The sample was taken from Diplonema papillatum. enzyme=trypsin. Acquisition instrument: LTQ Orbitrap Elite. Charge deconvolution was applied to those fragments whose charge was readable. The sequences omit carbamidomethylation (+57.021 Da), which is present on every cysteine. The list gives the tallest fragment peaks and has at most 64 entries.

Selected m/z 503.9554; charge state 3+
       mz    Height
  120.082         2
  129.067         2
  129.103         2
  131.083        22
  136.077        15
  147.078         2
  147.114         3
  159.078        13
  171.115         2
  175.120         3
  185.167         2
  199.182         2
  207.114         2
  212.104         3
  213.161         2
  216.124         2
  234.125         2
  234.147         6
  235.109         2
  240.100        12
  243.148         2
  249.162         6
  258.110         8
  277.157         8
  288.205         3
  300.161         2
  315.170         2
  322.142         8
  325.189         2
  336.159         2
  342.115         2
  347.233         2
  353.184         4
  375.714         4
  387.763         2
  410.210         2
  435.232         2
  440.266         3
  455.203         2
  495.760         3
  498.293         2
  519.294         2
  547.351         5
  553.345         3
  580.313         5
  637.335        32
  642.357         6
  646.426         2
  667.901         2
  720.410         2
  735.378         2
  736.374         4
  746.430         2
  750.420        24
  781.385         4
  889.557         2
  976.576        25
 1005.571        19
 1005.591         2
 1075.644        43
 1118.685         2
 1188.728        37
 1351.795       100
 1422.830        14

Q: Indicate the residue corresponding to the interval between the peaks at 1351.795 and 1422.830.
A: For a gap of 71.035, the match is alanine (A), with residue mass 71.037.

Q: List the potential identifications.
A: SAYLVSDKVTVISK (prob. 99%)

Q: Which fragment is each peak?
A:
147.114 y1
234.147 y2
347.233 y3
547.351 y5
646.426 y6
387.763 y7++
889.557 y8
976.576 y9
1075.644 y10
1188.728 y11
1351.795 y12
1422.830 y13
159.078 b2
322.142 b3
435.232 b4
129.103 y1-H2O
131.083 a2
498.293 p-NH3+++
185.167 int(LV-CO)
207.114 int(AY-CO)
213.161 int(LV)
235.109 int(AY)
249.162 int(YL-CO)
277.157 int(YL)
136.077 imm. Y

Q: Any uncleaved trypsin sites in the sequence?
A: 1 skipped, after K8.